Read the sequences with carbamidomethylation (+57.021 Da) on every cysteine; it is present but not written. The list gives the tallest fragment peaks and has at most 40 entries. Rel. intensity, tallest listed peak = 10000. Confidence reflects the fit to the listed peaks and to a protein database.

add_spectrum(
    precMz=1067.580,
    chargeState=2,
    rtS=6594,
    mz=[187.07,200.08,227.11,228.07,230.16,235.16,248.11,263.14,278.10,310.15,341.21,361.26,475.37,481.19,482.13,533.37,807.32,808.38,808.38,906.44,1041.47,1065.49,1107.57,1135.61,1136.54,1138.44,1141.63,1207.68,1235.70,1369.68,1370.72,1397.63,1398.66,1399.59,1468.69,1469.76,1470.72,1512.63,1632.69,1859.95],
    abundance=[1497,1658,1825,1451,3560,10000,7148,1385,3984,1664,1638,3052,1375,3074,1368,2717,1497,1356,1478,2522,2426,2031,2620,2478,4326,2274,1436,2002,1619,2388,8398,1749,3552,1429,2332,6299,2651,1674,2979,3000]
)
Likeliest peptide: YVPEDRPIVVTGAVYNLTK - very likely
Modified residues: none; Chemical formula: C98H156N24O29; Calculated mass: 2133.1470 Da; Matched intensity: 36%; Backbone bonds with an ion: 6 of 18; Taxon: Escherichia coli; Residues whose order the peaks leave open: Y1-V2, P3-V9, V10-A13, V14-Y15, T18-K19
What each peak is:
248.11	y(2) +TK
361.26	y(3) +L
475.37	y(4) +N
1065.49	y(10)
533.37	y(10)++
263.14	b(2) +YV
1397.63	b(13)
230.16	y(2)-H2O
235.16	a(2)
1041.47	a(9)
1369.68	a(13)
1468.69	a(14)

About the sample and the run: Species of origin: Escherichia coli. Sample details: material: cells. The protease here was trypsin. Which instrument? Orbitrap Fusion Lumos. The fragment scans are low resolution (about ±0.5 m/z).